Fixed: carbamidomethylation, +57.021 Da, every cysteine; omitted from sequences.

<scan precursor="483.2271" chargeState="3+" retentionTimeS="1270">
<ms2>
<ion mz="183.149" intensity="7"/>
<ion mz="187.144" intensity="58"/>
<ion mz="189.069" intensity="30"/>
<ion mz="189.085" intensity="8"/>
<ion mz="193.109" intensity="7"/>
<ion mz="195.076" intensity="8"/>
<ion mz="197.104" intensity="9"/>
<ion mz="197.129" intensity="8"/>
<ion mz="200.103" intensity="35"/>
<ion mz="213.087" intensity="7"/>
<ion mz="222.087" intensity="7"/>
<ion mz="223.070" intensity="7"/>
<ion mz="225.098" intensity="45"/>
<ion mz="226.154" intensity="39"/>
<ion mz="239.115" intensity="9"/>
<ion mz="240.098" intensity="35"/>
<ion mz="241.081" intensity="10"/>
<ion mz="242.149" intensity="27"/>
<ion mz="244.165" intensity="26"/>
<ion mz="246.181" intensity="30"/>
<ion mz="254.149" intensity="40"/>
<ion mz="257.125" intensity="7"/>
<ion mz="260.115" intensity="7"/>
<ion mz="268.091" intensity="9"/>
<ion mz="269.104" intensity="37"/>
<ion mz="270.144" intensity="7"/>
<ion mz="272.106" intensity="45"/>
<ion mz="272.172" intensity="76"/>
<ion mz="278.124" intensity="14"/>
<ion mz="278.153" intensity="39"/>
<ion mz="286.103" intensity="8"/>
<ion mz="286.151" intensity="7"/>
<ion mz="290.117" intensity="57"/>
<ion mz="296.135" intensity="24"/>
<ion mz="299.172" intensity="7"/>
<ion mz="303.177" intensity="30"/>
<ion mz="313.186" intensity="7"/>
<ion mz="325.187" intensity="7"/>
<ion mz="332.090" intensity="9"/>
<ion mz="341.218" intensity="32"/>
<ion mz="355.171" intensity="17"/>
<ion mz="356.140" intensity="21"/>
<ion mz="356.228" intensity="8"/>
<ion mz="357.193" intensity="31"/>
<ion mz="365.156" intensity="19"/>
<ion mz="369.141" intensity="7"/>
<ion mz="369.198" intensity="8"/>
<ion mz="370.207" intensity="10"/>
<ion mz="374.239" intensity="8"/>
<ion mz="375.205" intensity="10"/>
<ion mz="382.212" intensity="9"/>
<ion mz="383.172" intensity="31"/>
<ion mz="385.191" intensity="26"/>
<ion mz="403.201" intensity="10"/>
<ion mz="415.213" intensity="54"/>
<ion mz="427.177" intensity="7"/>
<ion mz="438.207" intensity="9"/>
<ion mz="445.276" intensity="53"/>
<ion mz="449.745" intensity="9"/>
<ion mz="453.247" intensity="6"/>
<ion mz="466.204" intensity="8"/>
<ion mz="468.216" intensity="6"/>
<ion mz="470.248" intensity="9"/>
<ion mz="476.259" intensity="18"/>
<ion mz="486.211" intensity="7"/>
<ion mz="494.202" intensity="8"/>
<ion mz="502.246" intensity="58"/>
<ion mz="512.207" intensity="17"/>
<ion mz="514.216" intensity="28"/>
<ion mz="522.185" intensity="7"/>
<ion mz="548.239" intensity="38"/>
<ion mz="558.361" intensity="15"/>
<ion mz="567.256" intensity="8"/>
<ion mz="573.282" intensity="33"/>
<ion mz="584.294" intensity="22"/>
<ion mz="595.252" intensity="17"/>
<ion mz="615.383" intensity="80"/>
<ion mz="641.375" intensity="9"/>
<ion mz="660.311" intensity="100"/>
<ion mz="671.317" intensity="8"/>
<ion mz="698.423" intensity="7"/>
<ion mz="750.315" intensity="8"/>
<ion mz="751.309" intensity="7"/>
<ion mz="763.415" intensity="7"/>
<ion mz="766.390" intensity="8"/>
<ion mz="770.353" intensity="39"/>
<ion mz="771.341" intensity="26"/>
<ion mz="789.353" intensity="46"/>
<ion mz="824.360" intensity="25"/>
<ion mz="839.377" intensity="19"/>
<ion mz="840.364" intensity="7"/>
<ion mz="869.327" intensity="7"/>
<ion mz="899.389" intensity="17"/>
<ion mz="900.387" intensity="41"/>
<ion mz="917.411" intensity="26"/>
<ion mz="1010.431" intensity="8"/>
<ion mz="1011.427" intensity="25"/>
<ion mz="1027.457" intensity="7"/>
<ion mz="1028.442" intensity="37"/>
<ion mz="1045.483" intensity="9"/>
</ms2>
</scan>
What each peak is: 278.153 [y2 +MK], 415.213 [y3 +H], 502.246 [y4 +S], 573.282 [y5 +A], 660.311 [y6 +S], 789.353 [y7 +E], 917.411 [y8 +Q], 1045.483 [y9 +Q], 189.069 [b2 +MG], 290.117 [b3 +T], 403.201 [b4 +I], 900.387 [y8-NH3], 1027.457 [y9-H2O], 1028.442 [y9-NH3], 272.106 [b3-H2O], 385.191 [b4-H2O], 770.353 [b7-H2O], 771.341 [b7-NH3], 375.205 [a4], 278.124 [int. ASH-H2O], 296.135 [int. ASH], 356.140 [int. SHM], 370.207 [int. IQQ], 427.177 [int. ASHM]
Candidate sequences:
1. MGTIQQESASHMK: 99%
Monoisotopic mass: 1446.6595 Da
Mass error: -0.0 ppm
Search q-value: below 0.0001
From protein: Uncharacterized protein (LMXM_34_0200, E9B5Q8)
Location: 1792-1804
Protein's organism: Leishmania mexicana
Likely interfering peptide: DSM[+15.9949]GIAQVK, charge 2, m/z 482.74; its peaks: 246.181 [y2], 374.239 [y3], 445.276 [y4], 558.361 [y5], 615.383 [y6]

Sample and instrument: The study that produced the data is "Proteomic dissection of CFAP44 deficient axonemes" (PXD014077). Derived from Leishmania mexicana MHOM/GT/2001/U1103. The sample: strain: MHOM/GT/2001/U1103 Cas9 T7; material: flagellar skeletons (axonemes) of promastigotes; genotype: parental (Cas9 T7); extract: detergent- and salt-insoluble flagellar skeleton fraction. Protein cleavage by trypsin. Spectra from Q Exactive, fragmentation method HCD.